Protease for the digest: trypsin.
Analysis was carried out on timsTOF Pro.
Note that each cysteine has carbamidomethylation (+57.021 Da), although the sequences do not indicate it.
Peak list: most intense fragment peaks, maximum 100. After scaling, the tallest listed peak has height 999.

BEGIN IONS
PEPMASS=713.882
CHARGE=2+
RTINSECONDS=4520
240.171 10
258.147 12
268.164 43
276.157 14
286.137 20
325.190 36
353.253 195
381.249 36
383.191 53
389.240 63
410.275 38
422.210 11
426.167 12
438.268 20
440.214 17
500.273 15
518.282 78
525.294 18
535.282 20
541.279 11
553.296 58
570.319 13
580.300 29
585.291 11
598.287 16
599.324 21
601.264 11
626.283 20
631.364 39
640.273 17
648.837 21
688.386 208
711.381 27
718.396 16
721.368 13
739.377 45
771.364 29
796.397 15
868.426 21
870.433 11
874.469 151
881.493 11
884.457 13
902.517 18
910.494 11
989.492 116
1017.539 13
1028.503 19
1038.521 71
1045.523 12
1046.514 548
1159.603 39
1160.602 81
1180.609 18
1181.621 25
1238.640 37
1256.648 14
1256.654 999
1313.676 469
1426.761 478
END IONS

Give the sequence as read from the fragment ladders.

The precursor m/z of 713.882 at charge 2+ translates to a neutral mass of 1425.749 Da.

y fragments, read from the C-terminus, starting with one water and one proton (19.018):
y2 276.157: +257.139 = possibly E + K, or R + T (order not shown)
y3 389.240: +113.083 = L/I
y4 518.282: +129.042 = E
y5 631.364: +113.082 = L/I
y6 688.386: +57.022 = G
y7 874.469: +186.083 = W
y8 989.492: +115.023 = D
y9 1046.514: +57.022 = G
y10 1159.603: +113.089 = L/I
y11 1256.654: +97.051 = P
y12 1313.676: +57.022 = G
Remaining mass between the last y ion and MH+: 113.08 = L/I

b series, N-terminal end first, starting from the mass of a proton (1.007):
b? 268.164: +267.157 = an unassigned stretch
b? 381.249: +113.085 = L/I
b? 438.268: +57.019 = G
b? 553.296: +115.028 = D
b? 739.377: +186.081 = W
b? 796.397: +57.020 = G
b? 1038.521: +242.124 = possibly E + L/I, or K + N (order not shown)
From the end of the b ladder to the whole peptide (MH+, less water): 370.23 = an unassigned stretch

These steps get as far as LGPLGDWGLEL[257.139 Da], leaving the gaps open. Each L may be isoleucine.

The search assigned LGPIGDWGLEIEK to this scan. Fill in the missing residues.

257.139: EK, 257.138 by calculation
The peptide's calculated mass is 1425.750 Da.

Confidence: 99%
Ions assigned:
240.171  a3
258.147  y2-H2O
268.164  b3
276.157  y2
286.137  int. IGD
353.253  a4
381.249  b4
383.191  int. PIGD
389.240  y3
410.275  a5
438.268  b5
500.273  y4-H2O
518.282  y4
535.282  b6-H2O
553.296  b6
580.300  y10(2+)
631.364  y5
648.837  y12-NH3(2+)
688.386  y6
711.381  a7
721.368  b7-H2O
739.377  b7
796.397  b8
874.469  y7
989.492  y8
1028.503  y9-H2O
1038.521  b10
1046.514  y9
1159.603  y10
1238.640  y11-H2O
1256.654  y11
1313.676  y12
1426.761  parent
Further peaks fit a co-eluting peptide: VFYDAIDIIETK [z=2] - y6 718.396, y8 902.517, y9 1017.539, y10 1180.609